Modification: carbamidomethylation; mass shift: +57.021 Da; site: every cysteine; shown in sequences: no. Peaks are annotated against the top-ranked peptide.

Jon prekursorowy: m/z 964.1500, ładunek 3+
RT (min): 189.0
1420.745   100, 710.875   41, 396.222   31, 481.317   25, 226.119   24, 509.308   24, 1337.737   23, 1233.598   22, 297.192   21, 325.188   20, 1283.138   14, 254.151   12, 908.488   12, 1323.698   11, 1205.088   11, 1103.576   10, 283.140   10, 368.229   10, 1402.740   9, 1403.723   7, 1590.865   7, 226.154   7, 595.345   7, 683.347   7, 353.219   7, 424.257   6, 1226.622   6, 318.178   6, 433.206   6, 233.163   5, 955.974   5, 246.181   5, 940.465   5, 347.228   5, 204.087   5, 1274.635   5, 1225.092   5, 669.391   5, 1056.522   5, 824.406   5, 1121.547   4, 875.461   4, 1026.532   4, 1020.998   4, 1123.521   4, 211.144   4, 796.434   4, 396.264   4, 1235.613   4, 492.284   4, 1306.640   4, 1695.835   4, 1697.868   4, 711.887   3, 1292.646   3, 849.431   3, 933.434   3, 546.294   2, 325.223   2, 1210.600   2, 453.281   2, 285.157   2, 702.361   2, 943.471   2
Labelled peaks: 246.181 y2 +VK, 347.228 y3 +T, 595.345 y5 +TF, 824.406 y7 +ND, 1697.868 y14, 1020.998 y17²⁺ +DID, 1056.522 y18²⁺ +A, 1205.088 y21²⁺ +PAE, 1233.598 y22²⁺ +G, 1283.138 y23²⁺ +V, 226.119 b3 +APG, 325.188 b4 +V, 424.257 b5 +V, 1225.092 y22-NH3²⁺, 1274.635 y23-NH3²⁺, 297.192 a4, 396.264 a5, 254.151 internal-PGV, 353.219 internal-PGVV
Assignment: APGVVGPAEADIDFDIIRNDNDTFTVK isolated at M+1
Assignment confidence: 90%
Share of listed intensity explained: 29% | Bond coverage: 11 of 26 | Protein match: Filamin-A (FLNA, P21333) | Location: 811-837 | Organism: Homo sapiens

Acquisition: Sample organism: Homo sapiens. Sample details: material: saphenous vein tissue; clinical group: normal saphenous vein; extract: 4 M guanidine hydrochloride extract. Fragmentation: HCD.